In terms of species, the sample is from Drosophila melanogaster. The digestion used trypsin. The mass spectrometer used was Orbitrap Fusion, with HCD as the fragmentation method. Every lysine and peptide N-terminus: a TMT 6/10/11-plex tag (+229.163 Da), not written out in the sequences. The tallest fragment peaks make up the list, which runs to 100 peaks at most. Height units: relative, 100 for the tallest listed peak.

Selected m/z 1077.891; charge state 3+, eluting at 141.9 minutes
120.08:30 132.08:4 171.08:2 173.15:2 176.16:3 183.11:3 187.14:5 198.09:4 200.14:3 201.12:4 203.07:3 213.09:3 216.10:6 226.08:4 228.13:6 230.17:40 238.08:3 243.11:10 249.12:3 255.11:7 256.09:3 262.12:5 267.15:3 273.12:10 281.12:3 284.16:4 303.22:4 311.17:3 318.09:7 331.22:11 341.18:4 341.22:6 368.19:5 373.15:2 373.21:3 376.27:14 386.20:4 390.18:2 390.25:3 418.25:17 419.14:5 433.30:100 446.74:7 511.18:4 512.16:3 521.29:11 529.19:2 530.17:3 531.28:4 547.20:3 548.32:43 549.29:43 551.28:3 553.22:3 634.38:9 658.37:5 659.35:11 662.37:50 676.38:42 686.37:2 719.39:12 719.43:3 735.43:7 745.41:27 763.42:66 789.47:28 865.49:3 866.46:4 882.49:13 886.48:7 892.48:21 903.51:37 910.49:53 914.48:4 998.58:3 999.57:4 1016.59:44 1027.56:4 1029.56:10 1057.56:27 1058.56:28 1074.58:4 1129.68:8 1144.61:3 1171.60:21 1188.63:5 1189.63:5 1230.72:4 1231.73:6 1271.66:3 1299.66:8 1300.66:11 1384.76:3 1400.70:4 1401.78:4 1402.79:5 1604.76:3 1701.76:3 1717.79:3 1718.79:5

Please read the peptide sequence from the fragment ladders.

With a charge of 3+, the precursor at m/z 1077.891 amounts to 3230.651 Da as a neutral molecule.

The y-ion series, read from the C-terminus, with a start of 19.018 (water plus a proton):
y1 376.27: +357.25 = K(+229.16)
y2 433.30: +57.03 = G
y3 548.32: +115.02 = D
y4 676.38: +128.06 = Q
y5 789.47: +113.09 = L/I
y6 903.51: +114.04 = N
y7 1016.59: +113.08 = L/I
y8 1129.68: +113.09 = L/I
y9 1230.72: +101.04 = T
y11 1401.78: +171.06 = a gap that could be G + N
Delta mass, final y ion to intact peptide (MH+): 1829.88 = an unassigned stretch

Here is the b series, read from the N-terminus and starting from a proton (1.007):
b1 331.22: +330.21 = T with the terminal +229.16
b2 418.25: +87.03 = S
b3 549.29: +131.04 = M
b4 662.37: +113.08 = L/I
b5 763.42: +101.05 = T
b6 910.49: +147.07 = F
b7 1057.56: +147.07 = F
b8 1171.60: +114.04 = N
b9 1299.66: +128.06 = Q
b10 1400.70: +101.04 = T
b 1717.79: +317.09 = an unassigned stretch

The complement of y 1401.78 lies 113.10 from b 1717.79: L/I

Putting the steps together: TSMLTFFNQT<317.09>L<171.06>TLLNLQDGK. This is not a full sequence. Leu and Ile weigh the same, so both are written L.

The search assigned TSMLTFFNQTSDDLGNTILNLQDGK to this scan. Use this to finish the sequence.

Gap 317.09 -> SDD (317.086)
Gap 171.06 -> GN (171.064)
Whole peptide: calculated 3230.653 Da, measured 3230.651.

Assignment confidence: 99%
Interpreted peaks: 120.08 immonium F | 198.09 NT-H2O internal | 200.14 LN-CO internal | 203.07 SD internal | 216.10 NT internal | 228.13 LN internal | 230.17 cleaved tag | 243.11 NQ internal | 249.12 TF internal | 255.11 GNT-H2O internal | 262.12 FN internal | 273.12 GNT internal | 303.22 a1 | 318.09 SDD internal | 331.22 b1 | 341.22 ILN internal | 376.27 y1 | 386.20 LGNT internal | 390.18 FNQ internal | 390.25 a2 | 418.25 b2 | 419.14 TSDD internal | 433.30 y2 | 521.29 a3 | 531.28 b3-H2O | 548.32 y3 | 549.29 b3 | 634.38 a4 | 658.37 y4-H2O | 659.35 y4-NH3 | 662.37 b4 | 676.38 y4 | 735.43 a5 | 745.41 b5-H2O | 763.42 b5 | 789.47 y5 | 882.49 a6 | 886.48 y6-NH3 | 892.48 b6-H2O | 903.51 y6 | 910.49 b6 | 998.58 y7-H2O | 999.57 y7-NH3 | 1016.59 y7 | 1029.56 a7 | 1057.56 b7 | 1058.56 b7 13C | 1129.68 y8 | 1171.60 b8 | 1230.72 y9 | 1231.73 y9 13C | 1271.66 a9 | 1299.66 b9 | 1300.66 b9 13C | 1384.76 y11-NH3 | 1400.70 b10 | 1401.78 y11 | 1402.79 y11 13C | 1717.79 b13 | 1718.79 b13 13C